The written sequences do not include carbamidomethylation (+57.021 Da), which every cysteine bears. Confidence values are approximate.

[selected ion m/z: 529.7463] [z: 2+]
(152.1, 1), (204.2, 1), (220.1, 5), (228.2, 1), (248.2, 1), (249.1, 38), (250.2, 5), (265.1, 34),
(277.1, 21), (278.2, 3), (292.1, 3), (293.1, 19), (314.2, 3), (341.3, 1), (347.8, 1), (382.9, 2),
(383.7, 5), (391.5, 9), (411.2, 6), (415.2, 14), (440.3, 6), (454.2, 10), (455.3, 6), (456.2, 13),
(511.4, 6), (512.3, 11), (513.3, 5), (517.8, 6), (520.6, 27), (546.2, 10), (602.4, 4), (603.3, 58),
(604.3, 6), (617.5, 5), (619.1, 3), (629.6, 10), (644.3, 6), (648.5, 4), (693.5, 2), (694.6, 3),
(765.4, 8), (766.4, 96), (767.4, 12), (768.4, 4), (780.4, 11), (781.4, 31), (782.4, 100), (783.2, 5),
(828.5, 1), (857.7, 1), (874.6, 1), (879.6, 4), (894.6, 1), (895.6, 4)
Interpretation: YLYGM[+15.9949]TER[+10.0083]
Confidence: firm
PTMs: oxidation on M5 and a heavy SILAC label on R8
Chemical formula: C40[13C]6H69N7[15N]4O15S
Explained intensity: 35%
Bond coverage: 5 of 7
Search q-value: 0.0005
Source protein: Small ribosomal subunit protein uS4 (rpsD, A6QHQ3)
Residues: 59-66
Measured neutral mass: 1057.478 Da
What each peak is: 249.1 (a2), 277.1 (b2), 314.2 (y2), 415.2 (y3), 440.3 (b3), 520.6 (precursor-H2O(2+)), 644.3 (b5), 765.4 (y6-NH3), 782.4 (y6), 895.6 (y7)

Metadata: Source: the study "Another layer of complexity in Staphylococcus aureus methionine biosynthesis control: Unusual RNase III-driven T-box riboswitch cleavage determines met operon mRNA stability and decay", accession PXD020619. The sample derives from Staphylococcus aureus subsp. aureus str. Newman. Sample conditions: strain: Newman; material: cells; medium: chemically defined medium without methionine; treatment: methionine addition after methionine deprivation; dose: 10 mM methionine. The protease used was trypsin. The fragment scans are low resolution (about ±0.5 m/z).